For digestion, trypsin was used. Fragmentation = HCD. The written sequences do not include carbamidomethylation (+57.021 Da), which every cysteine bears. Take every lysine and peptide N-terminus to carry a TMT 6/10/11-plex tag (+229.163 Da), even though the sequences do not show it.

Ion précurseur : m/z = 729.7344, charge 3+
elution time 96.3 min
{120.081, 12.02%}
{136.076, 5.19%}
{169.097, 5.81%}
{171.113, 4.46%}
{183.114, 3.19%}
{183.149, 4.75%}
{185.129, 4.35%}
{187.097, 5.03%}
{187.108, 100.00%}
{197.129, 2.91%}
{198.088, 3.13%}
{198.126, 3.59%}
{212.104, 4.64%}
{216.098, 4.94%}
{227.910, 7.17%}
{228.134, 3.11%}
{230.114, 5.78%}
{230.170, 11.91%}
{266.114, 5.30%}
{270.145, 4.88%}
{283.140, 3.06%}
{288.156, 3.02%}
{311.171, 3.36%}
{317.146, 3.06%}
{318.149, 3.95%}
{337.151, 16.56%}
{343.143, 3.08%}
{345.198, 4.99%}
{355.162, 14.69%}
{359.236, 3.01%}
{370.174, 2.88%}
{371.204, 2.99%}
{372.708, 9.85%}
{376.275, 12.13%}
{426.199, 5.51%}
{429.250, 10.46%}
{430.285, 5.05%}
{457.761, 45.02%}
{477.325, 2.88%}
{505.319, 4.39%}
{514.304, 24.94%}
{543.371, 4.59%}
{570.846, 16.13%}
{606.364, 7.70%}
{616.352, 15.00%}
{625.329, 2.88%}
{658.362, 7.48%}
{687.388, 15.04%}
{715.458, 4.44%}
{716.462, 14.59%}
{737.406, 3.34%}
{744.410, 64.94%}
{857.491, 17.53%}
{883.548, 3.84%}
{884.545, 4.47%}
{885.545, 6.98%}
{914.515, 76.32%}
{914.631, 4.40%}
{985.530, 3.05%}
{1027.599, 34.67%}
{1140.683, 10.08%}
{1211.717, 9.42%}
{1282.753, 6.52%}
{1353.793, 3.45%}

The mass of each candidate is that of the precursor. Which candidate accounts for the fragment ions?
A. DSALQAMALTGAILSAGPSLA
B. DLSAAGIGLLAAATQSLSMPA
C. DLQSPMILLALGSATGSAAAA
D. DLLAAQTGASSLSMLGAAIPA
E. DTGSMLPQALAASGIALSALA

Candidate B. Matching the b and y ions to the spectrum gives 3 for A, 13 for B, 1 for C, 2 for D and 2 for E.

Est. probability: 99%
Ion assignments:
- y2-H2O, 169.097
- int. GI, 171.113
- int. LA, 185.129
- y2, 187.108
- int. QS-H2O, 198.088
- int. TQ-H2O, 212.104
- int. QS, 216.098
- int. GIG, 228.134
- int. TQ, 230.114
- intact tag, 230.170
- int. SLS-H2O, 270.145
- int. SLS, 288.156
- int. TQS, 317.146
- y3, 318.149
- b1, 345.198
- a2, 430.285
- b4, 616.352
- b5, 687.388
- b6, 744.410
- b7, 857.491
- b8, 914.515
- b9, 1027.599
- b10, 1140.683
- b11, 1211.717
- b12, 1282.753
- b13, 1353.793